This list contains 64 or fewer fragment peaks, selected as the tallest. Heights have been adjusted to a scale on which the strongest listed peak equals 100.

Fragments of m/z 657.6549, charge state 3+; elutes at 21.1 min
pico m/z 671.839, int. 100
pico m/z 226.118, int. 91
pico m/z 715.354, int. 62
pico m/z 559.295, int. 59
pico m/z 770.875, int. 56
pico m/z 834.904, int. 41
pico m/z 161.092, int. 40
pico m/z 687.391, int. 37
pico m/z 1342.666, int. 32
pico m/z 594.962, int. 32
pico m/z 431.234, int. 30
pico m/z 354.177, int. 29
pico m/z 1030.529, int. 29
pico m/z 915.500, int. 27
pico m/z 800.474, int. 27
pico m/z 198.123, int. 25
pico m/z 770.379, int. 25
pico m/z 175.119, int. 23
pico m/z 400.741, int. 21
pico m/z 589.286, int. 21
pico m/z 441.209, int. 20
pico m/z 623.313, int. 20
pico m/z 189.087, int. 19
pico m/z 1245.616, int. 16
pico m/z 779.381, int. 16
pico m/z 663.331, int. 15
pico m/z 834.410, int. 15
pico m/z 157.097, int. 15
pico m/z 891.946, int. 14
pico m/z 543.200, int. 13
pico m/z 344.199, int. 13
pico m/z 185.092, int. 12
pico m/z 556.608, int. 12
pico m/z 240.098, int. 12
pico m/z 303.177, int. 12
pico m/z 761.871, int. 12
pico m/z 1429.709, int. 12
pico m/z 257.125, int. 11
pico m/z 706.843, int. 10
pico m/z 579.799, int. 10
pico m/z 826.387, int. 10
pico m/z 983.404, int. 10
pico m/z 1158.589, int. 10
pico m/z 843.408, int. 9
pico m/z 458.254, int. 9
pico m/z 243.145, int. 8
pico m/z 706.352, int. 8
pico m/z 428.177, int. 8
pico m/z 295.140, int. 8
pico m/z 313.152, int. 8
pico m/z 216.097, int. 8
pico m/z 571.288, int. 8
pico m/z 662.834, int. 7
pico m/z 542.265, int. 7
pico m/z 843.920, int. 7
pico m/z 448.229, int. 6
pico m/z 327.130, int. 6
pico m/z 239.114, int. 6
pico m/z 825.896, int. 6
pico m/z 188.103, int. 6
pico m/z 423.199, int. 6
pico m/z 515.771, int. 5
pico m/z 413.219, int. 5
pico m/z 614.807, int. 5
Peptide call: TSPQQSPSQDDLKQQQR
Probability correct: 0.99
Mods: none | Formula: C79H131N27O32 | Precursor mass error: -1.3 ppm | Share of listed intensity explained: 91% | Bond coverage: 15 of 16 | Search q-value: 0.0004 | Protein: Fused malic enzyme oxidoreductase phosphotransacetylase (maeB1, Q1LIV8) | Location: 89-105 | Organism: Cupriavidus metallidurans | Peptide ends: one end was not made by the enzyme | Order not shown by the fragments: T1-S2
Fragment matches:
157.097 → int. SP-28
161.092 → a2
175.119 → y1
185.092 → int. SP
188.103 → int. QS-28
189.087 → b2
198.123 → int. PQ-28
216.097 → int. QS
226.118 → int. PQ
257.125 → int. QQ
295.140 → int. SPQ-18
303.177 → y2
313.152 → int. SPQ
344.199 → y5^2
354.177 → int. PQQ
400.741 → y6^2
428.177 → int. PSQD
431.234 → y3
441.209 → int. SPQQ
458.254 → y7^2
515.771 → y8^2
542.265 → b5
559.295 → y4
571.288 → y9-17^2
579.799 → y9^2
594.962 → y15^3
614.807 → y10-17^2
623.313 → y10^2
662.834 → y11-18^2
663.331 → y11-17^2
671.839 → y11^2
687.391 → y5
706.352 → y12-18^2
706.843 → b13^2
715.354 → y12^2
761.871 → b14-18^2
770.379 → y13-18^2
770.875 → b14^2
779.381 → y13^2
800.474 → y6
825.896 → b15-18^2
826.387 → b15-17^2
834.410 → y14-18^2
834.904 → b15^2
843.408 → y14^2
891.946 → y15^2
915.500 → y7
1030.529 → y8
1158.589 → y9
1245.616 → y10
1342.666 → y11
1429.709 → y12

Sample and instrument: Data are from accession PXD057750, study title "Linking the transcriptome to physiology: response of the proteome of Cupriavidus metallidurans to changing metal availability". organism=Cupriavidus metallidurans CH34. The sample was digested using trypsin. MS/MS on Orbitrap Exploris 480, fragmentation by HCD.